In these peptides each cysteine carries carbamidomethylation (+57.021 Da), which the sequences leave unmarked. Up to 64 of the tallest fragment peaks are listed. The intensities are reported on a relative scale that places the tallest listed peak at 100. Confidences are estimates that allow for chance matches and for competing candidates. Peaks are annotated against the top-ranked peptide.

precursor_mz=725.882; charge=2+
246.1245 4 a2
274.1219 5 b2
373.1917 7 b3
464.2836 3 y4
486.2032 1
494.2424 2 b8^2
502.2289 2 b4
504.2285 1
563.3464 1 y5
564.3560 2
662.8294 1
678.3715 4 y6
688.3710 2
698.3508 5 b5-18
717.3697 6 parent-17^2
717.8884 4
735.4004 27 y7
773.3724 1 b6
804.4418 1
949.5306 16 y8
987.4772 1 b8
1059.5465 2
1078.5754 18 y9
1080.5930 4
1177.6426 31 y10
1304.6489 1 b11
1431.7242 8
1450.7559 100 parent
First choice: CLVEK[hydroxyisobutyryl]GDVAFVK
ID confidence: 0.90
Formula: C65H107N15O20S
Calculated monoisotopic mass: 1449.7538 Da
Matched intensity: 90%
Bond coverage: 8 of 11
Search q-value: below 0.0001
Order not shown by the fragments: C1-L2, A9-V11

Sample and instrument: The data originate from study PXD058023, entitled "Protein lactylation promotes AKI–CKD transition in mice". This sample is of Mus musculus origin. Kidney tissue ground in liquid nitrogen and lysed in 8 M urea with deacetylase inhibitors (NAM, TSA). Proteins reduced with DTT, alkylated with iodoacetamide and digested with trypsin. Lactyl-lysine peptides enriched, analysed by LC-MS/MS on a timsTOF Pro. The sample: material: kidney. Protease used: trypsin. The instrument used was timsTOF Pro. Charge deconvolution was applied to those fragments whose charge was readable.